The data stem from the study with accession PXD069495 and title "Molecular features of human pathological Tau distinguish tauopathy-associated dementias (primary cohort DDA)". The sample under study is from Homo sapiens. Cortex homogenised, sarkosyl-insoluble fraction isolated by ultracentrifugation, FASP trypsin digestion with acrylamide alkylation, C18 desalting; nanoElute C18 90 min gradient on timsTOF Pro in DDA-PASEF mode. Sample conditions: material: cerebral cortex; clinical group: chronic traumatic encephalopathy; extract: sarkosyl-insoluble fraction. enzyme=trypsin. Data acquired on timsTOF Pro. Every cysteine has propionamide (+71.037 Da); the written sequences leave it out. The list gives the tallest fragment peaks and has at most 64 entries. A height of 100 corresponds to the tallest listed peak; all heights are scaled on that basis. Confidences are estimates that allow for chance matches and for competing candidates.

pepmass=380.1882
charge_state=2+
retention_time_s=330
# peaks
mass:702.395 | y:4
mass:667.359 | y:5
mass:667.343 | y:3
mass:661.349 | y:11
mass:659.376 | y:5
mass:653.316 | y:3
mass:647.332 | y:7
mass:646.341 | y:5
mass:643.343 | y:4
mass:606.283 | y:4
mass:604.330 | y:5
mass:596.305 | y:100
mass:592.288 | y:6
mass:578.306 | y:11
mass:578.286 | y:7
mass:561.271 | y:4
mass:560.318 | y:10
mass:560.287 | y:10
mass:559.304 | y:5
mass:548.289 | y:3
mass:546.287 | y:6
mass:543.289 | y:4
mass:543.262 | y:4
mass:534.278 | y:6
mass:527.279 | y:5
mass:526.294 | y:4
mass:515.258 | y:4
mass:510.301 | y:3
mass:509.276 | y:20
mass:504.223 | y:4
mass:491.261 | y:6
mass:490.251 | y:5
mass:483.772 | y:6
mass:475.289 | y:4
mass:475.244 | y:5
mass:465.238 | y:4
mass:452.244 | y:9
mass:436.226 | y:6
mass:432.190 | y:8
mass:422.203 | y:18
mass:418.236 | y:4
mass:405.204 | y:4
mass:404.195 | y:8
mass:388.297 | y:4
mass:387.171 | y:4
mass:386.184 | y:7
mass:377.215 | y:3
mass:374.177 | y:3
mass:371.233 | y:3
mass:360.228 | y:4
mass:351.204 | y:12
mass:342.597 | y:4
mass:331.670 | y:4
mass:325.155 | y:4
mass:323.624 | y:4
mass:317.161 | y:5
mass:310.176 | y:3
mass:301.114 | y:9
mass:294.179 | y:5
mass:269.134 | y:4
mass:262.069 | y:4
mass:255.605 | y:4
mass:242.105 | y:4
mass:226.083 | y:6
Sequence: YSGTGFK (0.98)
Molecular formula: C35H50N8O11
Precursor mass error: +2.6 ppm
Share of listed intensity explained: 34%
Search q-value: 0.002
Protein: V-type proton ATPase 116 kDa subunit a 1 (ATP6V0A1, Q93050)
Location: 815-821
Termini: one end was not made by the enzyme
Residues the ladder does not order: F6-K7
Labelled peaks: y6 (596.31), y5 (509.28), y3 (351.20), y4 (452.24), y6-H2O (578.29), y5-H2O (491.26), y2 (294.18)